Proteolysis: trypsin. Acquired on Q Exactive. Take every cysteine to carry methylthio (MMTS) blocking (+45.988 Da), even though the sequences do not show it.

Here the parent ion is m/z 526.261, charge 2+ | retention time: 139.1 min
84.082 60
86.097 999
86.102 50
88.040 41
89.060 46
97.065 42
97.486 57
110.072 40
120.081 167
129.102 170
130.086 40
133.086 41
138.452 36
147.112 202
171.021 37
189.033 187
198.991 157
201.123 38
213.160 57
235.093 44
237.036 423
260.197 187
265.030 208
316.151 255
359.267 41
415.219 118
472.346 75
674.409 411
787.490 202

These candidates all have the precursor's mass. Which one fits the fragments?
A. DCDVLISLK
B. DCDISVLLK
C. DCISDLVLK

The answer is C, DCISDLVLK.

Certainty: 0.99
Peak annotations: 84.08 (K-NH3 immonium) | 86.10 (L/I immonium) | 88.04 (a1) | 129.10 (y1-H2O) | 130.09 (y1-NH3) | 147.11 (y1) | 201.12 (int. IS) | 213.16 (int. LV) | 237.04 (a2) | 260.20 (y2) | 265.03 (b2) | 316.15 (int. ISD) | 359.27 (y3) | 415.22 (int. SDLV) | 472.35 (y4) | 674.41 (y6) | 787.49 (y7)